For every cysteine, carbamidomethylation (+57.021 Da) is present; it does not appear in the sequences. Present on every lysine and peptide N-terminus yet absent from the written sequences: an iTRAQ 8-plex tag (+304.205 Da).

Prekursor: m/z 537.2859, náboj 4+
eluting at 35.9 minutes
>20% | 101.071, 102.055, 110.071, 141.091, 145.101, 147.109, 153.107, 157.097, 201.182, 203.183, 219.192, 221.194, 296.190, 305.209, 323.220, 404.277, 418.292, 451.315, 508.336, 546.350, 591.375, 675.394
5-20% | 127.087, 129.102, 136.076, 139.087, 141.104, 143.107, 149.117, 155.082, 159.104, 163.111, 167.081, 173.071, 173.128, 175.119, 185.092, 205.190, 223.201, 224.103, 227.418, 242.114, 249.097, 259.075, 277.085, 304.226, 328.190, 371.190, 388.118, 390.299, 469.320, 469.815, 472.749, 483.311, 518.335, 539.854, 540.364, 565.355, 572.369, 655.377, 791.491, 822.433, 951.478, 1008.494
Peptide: LQEM[Oxidation]EGPSVSIM[Oxidation]GK
Certainty: 0.99
Modified residues: oxidation on M4 and oxidation on M12 | Calculated mass: 2145.1271 Da | Mass error: -5.9 ppm | Matched intensity: 40% | Backbone bonds with an ion: 9 of 13 | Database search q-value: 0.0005 | Observed mass: 2145.114 Da | Order not shown by the fragments: P7-I11
Fragment ions: 451.315 is y1; 508.336 is y2; 655.377 is y3; 328.190 is y3++; 418.292 is b1; 546.350 is b2; 675.394 is b3; 822.433 is b4; 951.478 is b5; 1008.494 is b6; 591.375 is y3-CH4SO; 296.190 is y3-CH4SO++; 791.491 is y5-CH4SO; 390.299 is a1; 224.103 is GPS-H2O internal; 242.114 is GPS internal; 371.190 is PSVS internal; 101.071 is immonium Q; 102.055 is immonium E; 305.209 is cleaved tag

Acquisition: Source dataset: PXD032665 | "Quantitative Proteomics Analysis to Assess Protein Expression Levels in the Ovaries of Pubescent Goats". Organism: Capra hircus. Sample conditions: strain: Anhui white goat; material: ovary; itraq mix: prepubertal and pubertal ovaries. Peptides were generated by digestion with trypsin. The instrument used was Q Exactive HF.